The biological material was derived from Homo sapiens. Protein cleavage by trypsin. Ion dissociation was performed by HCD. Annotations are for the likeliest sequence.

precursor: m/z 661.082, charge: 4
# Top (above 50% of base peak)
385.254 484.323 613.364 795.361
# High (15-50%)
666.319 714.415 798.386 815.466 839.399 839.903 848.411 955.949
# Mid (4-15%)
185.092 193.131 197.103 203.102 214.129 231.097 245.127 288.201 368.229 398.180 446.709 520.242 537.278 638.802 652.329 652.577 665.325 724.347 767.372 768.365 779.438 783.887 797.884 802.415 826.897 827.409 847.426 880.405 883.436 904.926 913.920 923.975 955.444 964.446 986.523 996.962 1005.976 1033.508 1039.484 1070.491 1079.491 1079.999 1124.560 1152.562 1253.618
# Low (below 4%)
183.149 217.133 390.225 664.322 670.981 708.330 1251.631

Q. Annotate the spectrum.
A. internal TT-H2O = 185.092; y3++ = 193.131; b2-NH3 = 197.103; internal TT = 203.102; b2 = 214.129; internal PF-CO = 217.133; internal TE = 231.097; internal PF = 245.127; y2 = 288.201; y3-NH3 = 368.229; y3 = 385.254; b4-H2O = 390.225; b7++ = 398.180; b8++ = 446.709; y4 = 484.323; b9++ = 520.242; b5 = 537.278; y5 = 613.364; b6 = 666.319; y6 = 714.415; b13++ = 724.347; b7 = 795.361; b14++ = 797.884; b14++ isotope = 798.386; y7 = 815.466; b15-H2O++ = 839.399; b15-NH3++ = 839.903; b15++ = 848.411; b16-H2O++ = 904.926; b16++ = 913.920; y16++ = 923.975; b17-H2O++ = 955.444; b17-NH3++ = 955.949; b17++ = 964.446; b18-H2O++ = 1005.976; b9 = 1039.484; b19-H2O++ = 1070.491; b19++ = 1079.491; b19++ isotope = 1079.999; b10 = 1152.562; y11 = 1251.631; b11 = 1253.618

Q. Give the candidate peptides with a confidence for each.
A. GRPPEEEPFITHGFTMTTEVPLR
Posterior probability: 0.99
Other contenders: none in contention